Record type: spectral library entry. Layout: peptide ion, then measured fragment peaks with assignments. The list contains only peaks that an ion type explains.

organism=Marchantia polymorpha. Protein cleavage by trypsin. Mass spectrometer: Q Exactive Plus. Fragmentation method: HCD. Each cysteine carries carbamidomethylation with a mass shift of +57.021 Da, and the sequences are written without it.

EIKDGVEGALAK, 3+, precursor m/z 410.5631
101.0712	79	int(GA-CO)
101.1073	44	immonium K
102.0552	810	a1
129.0657	112	int(GA)
129.1021	851	y1-H2O
130.0862	215	y1-NH3
147.1126	534	y1
157.1331	67	int(AL-CO)
169.0599	48	int(EG-H2O)
185.1278	67	int(AL)
187.0707	51	int(EG)
200.1389	115	y2-H2O
201.1228	47	y2-NH3
201.6385	41	y4 2+
215.1385	195	a2
218.1494	999	y2
225.1226	63	b2-H2O
240.0976	52	int(EGA-H2O)
242.1495	286	int(GAL)
244.1286	102	int(KD)
258.1071	155	int(EGA)
263.1353	49	b5-H2O 2+
301.1493	197	int(KDG)
313.1864	103	int(GALA)
331.2334	404	y3
353.2186	114	b3-H2O
371.1918	45	int(EGAL)
400.2182	212	int(KDGV)
402.2707	139	y4
459.2916	945	y5
468.2446	345	b4-H2O
494.2750	150	y10 2+
525.2659	980	b5-H2O
543.2767	54	b5
570.3229	482	y6-H2O
588.3338	652	y6
624.3330	277	b6-H2O
859.4443	47	y9
Assignment confidence: 99%

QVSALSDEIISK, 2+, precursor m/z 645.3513
101.0712	110	a1
102.0552	72	immonium E
129.1023	225	y1-H2O
130.0863	67	y1-NH3
131.0812	59	int(SA-CO)
147.1124	182	y1
159.0763	72	int(SA)
173.1280	166	int(LS-CO)
183.1125	541	int(LS-H2O)
187.1075	63	int(VS)
200.1389	999	a2
201.1236	130	int(LS)
210.1235	201	b2-H2O
211.1073	94	b2-NH3
216.1339	86	y2-H2O
228.1341	345	b2
234.1443	449	y2
297.1547	90	b3-H2O
298.1387	244	b3-NH3
315.1651	64	b3
332.1082	81	int(SDE)
347.2276	287	y3
368.1913	114	b4-H2O
369.1750	291	b4-NH3
445.1916	166	int(LSDE)
460.3102	118	y4
482.2581	70	b5-NH3
589.3578	136	y5
636.3439	801	precursor-H2O 2+
683.3354	65	b7-H2O
704.3810	183	y6
791.4120	768	y7
812.3749	151	b8-H2O
904.4958	400	y8
925.4690	146	b9-H2O
975.5363	163	y9
1062.5659	856	y10
Assignment confidence: 99%

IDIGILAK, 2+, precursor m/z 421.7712
129.1022	148	y1-H2O
130.0861	75	y1-NH3
143.1179	42	int(IG-CO)
147.1124	208	y1
157.1334	50	int(LA-CO)
171.1122	51	int(IG)
185.1287	23	int(LA)
200.1386	41	y2-H2O
201.1229	535	a2
218.1495	311	y2
227.1736	24	int(IL)
229.1178	498	b2
284.1961	319	int(IGI)
286.1392	190	int(DIG)
307.7153	27	y6 2+
331.2331	356	y3
342.2023	25	b3
355.2327	147	int(GILA)
371.2280	96	a4
381.2162	19	b4-H2O
397.2801	53	int(IGIL)
399.2237	269	b4
444.3159	76	y4
501.3383	572	y5
512.3070	60	b5
614.4222	700	y6
711.4348	51	y7-H2O
712.4256	24	y7-NH3
729.4481	999	y7
Assignment confidence: 99%

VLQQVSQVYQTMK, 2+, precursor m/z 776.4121
101.0711	403	immonium Q
129.1020	66	y1-H2O
130.0859	56	y1-NH3
147.1126	114	y1
185.1644	441	a2
213.1591	336	b2
228.1338	71	int(QV)
242.1492	175	int(LQ)
257.1237	300	int(QQ)
278.1534	107	y2
315.1650	68	int(QVS)
341.2177	301	b3
356.1918	70	int(QQV)
370.2072	123	int(LQQ)
379.1993	240	y3
469.2758	261	b4
490.2339	54	y4-NH3
507.2578	182	y4
568.3470	108	b5
597.2979	58	y10-H2O 2+
661.3309	540	y11-H2O 2+
670.3215	434	y5
769.3896	220	y6
897.4456	174	y7
967.4459	56	y8-NH3
984.4794	999	y8
1083.5476	546	y9
1194.5748	148	y10-NH3
1211.6047	409	y10
1322.6367	101	y11-NH3
1339.6615	115	y11
Assignment confidence: 99%